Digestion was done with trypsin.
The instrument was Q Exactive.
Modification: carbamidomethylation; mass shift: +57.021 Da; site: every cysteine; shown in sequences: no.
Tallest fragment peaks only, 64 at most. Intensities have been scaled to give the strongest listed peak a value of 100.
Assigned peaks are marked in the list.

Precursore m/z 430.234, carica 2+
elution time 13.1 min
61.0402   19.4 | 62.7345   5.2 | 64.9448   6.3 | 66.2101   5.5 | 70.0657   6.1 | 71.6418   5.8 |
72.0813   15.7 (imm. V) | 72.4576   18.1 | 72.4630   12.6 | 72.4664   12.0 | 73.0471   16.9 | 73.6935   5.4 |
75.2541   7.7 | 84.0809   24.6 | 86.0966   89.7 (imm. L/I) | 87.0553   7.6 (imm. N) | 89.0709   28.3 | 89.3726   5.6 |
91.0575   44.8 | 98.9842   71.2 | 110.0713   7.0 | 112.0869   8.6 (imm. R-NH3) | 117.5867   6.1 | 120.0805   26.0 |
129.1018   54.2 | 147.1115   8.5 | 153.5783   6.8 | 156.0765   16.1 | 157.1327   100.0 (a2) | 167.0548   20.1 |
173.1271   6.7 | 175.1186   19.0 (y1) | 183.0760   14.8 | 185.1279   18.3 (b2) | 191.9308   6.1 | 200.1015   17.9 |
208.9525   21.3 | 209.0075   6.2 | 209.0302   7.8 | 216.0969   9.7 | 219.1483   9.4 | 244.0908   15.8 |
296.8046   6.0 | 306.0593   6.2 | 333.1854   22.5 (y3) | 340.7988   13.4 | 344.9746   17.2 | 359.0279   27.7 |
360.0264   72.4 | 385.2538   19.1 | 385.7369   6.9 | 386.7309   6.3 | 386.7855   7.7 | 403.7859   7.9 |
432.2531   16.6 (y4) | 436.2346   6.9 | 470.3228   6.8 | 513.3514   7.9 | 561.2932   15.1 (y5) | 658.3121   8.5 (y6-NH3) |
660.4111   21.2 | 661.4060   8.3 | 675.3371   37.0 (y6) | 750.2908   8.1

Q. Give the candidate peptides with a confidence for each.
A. AINEVTGR
Est. probability: 99%

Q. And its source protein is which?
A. Glucose-6-phosphate 1-dehydrogenase (zwf1, A0A0K2GB65), residues 183 to 190.

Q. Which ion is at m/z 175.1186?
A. The m/z 175.1186 peak is y1, meaning the last residue (R), charge 1+.

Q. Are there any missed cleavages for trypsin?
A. No.